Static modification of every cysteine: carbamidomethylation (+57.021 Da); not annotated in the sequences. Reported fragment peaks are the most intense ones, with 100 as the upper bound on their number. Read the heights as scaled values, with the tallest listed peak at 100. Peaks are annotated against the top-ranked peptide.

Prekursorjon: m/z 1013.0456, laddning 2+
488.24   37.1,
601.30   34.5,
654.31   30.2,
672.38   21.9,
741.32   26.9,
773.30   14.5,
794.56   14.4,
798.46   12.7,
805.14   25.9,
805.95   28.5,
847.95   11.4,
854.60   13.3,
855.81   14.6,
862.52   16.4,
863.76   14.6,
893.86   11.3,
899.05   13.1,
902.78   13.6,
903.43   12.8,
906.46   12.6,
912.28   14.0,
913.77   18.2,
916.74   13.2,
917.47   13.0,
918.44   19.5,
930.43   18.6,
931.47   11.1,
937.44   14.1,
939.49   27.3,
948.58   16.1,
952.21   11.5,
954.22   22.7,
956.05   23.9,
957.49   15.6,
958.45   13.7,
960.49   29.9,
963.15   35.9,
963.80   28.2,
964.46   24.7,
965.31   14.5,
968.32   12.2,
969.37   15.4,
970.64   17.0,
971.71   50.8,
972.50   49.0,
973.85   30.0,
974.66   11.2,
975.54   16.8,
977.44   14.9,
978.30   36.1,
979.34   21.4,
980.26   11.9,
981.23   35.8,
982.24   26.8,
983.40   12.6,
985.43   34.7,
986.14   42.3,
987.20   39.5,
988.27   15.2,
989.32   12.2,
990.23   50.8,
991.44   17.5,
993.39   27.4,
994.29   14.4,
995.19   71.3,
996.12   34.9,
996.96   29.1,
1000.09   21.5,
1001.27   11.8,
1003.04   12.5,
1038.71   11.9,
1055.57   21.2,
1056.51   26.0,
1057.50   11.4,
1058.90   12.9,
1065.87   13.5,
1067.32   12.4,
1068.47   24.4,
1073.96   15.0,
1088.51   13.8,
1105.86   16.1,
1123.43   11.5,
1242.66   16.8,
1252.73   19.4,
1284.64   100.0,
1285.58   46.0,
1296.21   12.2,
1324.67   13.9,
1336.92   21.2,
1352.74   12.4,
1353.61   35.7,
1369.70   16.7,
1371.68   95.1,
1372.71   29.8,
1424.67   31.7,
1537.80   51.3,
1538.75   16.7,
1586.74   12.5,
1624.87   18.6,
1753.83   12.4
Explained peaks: 488.24 (y_4), 601.30 (y_5 +I), 672.38 (y_6 +A), 773.30 (y_7 +T), 1088.51 (y_10 +TDV), 1284.64 (y_12 +PV), 1371.68 (y_13 +S), 906.46 (y_17 2+), 977.44 (y_19 2+ +AA), 654.31 (b_7), 741.32 (b_8 +S), 937.44 (b_10 +PV), 1252.73 (b_13 +TDV), 1353.61 (b_14 +T), 1424.67 (b_15 +A), 1537.80 (b_16 +I), 1624.87 (b_17 +S), 1753.83 (b_18 +E), 1285.58 (y_12 M+1), 1372.71 (y_13 M+1), 1538.75 (b_16 M+1)
Possible sequences:
1. AAALLDVSPVTDVTAISEPR 99%
Precursor error: -1.2 ppm | Explained intensity: 29% | Bonds covered: 11 of 19 | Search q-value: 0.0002 | Order not shown by the fragments: L4-V7, P9-V10, T11-V13, P19-R20

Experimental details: Proteins were proteolysed with trypsin. Precursor fragmentation: CID. Low-resolution MS/MS; allow 0.5 m/z on fragment masses.